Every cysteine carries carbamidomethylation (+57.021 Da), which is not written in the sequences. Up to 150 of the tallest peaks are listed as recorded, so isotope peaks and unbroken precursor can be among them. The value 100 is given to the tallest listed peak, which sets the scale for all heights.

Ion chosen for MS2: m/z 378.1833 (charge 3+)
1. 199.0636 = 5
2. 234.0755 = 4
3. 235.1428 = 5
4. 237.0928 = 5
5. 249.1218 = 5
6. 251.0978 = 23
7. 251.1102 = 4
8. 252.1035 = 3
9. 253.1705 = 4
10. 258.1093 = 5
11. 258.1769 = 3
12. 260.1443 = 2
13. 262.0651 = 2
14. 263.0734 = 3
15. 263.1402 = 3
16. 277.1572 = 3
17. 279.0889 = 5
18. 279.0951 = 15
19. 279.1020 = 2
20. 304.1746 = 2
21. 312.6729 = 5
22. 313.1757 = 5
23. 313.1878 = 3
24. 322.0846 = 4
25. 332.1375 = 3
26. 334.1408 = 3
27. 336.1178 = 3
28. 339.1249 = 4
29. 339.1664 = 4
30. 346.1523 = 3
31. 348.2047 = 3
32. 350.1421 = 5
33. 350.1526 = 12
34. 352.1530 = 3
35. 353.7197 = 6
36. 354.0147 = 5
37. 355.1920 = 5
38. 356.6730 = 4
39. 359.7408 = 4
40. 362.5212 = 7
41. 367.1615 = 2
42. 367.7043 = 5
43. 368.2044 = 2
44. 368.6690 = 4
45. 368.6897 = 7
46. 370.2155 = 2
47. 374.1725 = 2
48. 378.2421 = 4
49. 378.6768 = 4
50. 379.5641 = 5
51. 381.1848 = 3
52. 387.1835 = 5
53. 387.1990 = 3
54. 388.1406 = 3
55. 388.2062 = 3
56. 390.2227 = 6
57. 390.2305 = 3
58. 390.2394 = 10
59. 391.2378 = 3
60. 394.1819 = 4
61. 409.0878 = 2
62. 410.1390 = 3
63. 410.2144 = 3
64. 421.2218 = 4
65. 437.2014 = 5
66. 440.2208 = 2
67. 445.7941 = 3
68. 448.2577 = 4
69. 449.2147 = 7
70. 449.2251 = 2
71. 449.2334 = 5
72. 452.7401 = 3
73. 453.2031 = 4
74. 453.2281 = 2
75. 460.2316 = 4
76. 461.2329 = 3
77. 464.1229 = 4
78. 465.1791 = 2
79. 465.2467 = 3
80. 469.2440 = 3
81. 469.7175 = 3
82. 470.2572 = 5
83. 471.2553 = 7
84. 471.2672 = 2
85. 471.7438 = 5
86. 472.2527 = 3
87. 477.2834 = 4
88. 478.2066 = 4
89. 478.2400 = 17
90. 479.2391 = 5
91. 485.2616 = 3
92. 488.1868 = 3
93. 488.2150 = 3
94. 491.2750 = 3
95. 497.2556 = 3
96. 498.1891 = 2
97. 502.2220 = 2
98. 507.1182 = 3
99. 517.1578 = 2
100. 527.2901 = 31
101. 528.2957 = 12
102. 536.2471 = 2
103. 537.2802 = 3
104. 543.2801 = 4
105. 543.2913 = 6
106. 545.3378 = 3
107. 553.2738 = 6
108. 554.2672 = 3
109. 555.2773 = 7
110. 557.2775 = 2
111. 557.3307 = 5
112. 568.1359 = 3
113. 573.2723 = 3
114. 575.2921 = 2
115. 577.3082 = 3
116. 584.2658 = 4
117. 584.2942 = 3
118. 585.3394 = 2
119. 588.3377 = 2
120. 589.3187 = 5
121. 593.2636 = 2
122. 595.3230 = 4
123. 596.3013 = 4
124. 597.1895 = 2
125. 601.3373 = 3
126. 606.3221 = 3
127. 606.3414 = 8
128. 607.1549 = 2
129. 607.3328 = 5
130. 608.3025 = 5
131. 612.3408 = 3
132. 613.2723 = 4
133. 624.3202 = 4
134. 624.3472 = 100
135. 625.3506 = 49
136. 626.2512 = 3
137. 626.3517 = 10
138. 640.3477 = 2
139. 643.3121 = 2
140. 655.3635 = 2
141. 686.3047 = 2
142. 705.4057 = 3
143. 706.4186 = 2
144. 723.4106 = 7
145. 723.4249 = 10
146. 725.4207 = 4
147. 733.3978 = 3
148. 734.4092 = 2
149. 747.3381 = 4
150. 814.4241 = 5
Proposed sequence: MDYVPHDKK
Confidence in the match: favoured
Other candidates: -
Peak labels:
- 624.3472: y5
- 625.3506: y5 13C
- 527.2901: y4
- 478.2400: internal PHDK
- 528.2957: y4 13C
- 626.3517: y5 13C2
- 390.2394: y3
- 606.3414: y5-H2O
- 449.2147: internal VPHD
- 723.4106: y6
- 479.2391: internal PHDK 13C
- 312.6729: y5++
- 350.1421: internal PHD
- 410.1390: b3
- 705.4057: y6-H2O
- 381.1848: internal HDK
- 258.1769: y2-NH3

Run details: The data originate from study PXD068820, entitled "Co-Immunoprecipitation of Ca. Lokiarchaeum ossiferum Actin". Sample: Candidatus Lokiarchaeum ossiferum. Experimental condition: material: formaldehyde-crosslinked cell lysate; treatment: IgG beads (control); extract: immunoprecipitation, on-bead digest. The digestion used trypsin. Data were collected on timsTOF HT.